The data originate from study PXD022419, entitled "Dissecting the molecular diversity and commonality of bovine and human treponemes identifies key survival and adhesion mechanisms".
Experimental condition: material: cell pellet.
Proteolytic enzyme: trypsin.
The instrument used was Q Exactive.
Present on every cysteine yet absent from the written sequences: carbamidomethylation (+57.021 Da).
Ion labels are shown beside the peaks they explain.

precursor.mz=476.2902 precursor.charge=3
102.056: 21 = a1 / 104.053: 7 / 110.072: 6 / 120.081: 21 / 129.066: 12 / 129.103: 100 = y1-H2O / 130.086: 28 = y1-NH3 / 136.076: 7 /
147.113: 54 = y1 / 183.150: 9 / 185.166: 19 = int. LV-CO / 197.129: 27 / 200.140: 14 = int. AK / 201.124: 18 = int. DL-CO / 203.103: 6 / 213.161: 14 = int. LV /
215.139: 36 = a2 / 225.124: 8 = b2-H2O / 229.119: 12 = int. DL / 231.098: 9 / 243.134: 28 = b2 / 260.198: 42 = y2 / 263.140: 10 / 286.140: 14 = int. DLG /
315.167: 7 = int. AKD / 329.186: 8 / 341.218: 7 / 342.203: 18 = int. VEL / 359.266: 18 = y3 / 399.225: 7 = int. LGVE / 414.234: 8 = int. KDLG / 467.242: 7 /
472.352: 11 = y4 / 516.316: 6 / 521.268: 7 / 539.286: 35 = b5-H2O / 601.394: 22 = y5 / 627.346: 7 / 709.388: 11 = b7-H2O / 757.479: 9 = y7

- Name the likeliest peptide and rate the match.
  EIAKDLGVELVIK (0.99)

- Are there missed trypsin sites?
  The missed-cleavage count is 1, with no cut after K4.

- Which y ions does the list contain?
  y1, y2, y3, y4, y5 and y7.

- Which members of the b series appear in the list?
  b2.